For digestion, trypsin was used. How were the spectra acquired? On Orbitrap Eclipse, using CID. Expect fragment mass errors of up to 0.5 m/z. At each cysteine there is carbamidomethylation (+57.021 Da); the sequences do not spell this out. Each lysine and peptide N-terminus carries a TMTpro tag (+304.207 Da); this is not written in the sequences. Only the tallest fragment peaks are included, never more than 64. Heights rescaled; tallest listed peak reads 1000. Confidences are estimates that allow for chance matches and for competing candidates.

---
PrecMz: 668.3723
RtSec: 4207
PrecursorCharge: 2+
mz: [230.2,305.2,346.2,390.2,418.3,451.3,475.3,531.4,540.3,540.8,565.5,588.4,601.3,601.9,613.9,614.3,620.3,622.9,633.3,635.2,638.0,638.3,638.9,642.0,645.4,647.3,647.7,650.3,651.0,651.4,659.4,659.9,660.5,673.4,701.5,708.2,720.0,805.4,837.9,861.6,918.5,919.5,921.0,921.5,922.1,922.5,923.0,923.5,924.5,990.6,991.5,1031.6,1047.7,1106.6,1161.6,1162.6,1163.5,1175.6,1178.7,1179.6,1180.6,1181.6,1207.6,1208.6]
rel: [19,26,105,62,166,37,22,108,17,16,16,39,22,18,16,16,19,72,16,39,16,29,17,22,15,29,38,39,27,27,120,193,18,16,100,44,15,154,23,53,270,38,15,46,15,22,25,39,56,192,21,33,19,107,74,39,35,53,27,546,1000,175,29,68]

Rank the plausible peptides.
LLGLCEGNR (0.99)

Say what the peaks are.
y3 (346.2), a1 (390.2), b1 (418.3), y4 (475.3), b2 (531.4), b3 (588.4), prec-H2O++ (659.4), b4 (701.5), y7 (805.4), b5 (861.6), y8 (918.5), y8 M+1 (919.5), b6 (990.6), b6 M+1 (991.5), b8 (1161.6), b8 M+1 (1162.6)

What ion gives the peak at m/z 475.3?
Ion: y4. m/z: 475.3. Corresponds to the last 4 residues (EGNR), charge 1+.

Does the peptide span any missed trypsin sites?
No site was missed.

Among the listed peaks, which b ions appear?
b1, b2, b3, b4, b5, b6 and b8.

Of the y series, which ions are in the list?
y3, y4, y7 and y8.